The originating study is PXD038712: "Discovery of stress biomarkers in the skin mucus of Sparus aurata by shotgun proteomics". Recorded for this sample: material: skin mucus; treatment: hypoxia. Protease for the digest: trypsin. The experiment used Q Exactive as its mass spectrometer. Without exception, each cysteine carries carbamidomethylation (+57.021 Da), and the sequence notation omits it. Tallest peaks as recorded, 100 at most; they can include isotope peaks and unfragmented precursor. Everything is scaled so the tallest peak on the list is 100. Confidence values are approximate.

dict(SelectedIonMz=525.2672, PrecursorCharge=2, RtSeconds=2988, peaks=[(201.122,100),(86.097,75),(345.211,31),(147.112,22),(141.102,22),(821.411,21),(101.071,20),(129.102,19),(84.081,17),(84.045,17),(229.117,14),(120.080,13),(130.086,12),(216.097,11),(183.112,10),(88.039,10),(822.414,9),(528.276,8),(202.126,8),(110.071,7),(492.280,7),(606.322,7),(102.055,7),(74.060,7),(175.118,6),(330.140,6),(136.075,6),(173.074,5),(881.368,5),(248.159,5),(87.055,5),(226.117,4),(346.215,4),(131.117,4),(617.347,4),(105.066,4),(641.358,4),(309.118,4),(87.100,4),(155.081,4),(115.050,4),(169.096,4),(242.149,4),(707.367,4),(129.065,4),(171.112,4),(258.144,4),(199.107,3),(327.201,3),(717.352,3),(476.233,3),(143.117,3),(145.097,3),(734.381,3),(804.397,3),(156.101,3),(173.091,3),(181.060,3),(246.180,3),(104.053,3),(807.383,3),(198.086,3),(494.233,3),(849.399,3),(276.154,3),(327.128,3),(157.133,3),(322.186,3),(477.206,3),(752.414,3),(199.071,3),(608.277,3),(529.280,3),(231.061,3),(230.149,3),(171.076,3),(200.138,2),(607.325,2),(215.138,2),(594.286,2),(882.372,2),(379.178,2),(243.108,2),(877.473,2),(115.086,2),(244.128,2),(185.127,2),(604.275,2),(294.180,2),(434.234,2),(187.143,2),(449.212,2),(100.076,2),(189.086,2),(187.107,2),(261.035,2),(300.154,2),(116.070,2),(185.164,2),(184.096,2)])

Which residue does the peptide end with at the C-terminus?
That is lysine (K).

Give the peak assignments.
147.112: y1 +K
248.159: y2 +T
345.211: y3 +P
492.280: y4 +F
606.322: y5 +N
734.381: y6 +Q
821.411: y7 +S
229.117: b2 +DL
129.102: y1-H2O
130.086: y1-NH3
230.149: y2-H2O
327.201: y3-H2O
717.352: y6-NH3
88.039: a1
201.122: a2
171.112: int PT-CO
198.086: int SQ-H2O
199.107: int PT
216.097: int SQ
243.108: int QN
330.140: int SQN
477.206: int SQNF
74.060: Imm-T
84.045: Imm-Q-NH3
84.081: Imm-K-NH3
86.097: Imm-L/I
87.055: Imm-N
101.071: Imm-Q
120.080: Imm-F
87.100: Imm-L/I M+1
202.126: a2 M+1
346.215: y3 M+1
607.325: y5 M+1
822.414: y7 M+1

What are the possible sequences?
DLSQNFPTK - 99%

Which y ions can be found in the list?
y1, y2, y3, y4, y5, y6 and y7.

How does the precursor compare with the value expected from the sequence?
With a calculated m/z of 525.2667, the error comes to +0.9 ppm.

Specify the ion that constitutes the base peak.
What appears at m/z 201.122 is a2, namely the first 2 residues (DL), charge 1+, minus CO.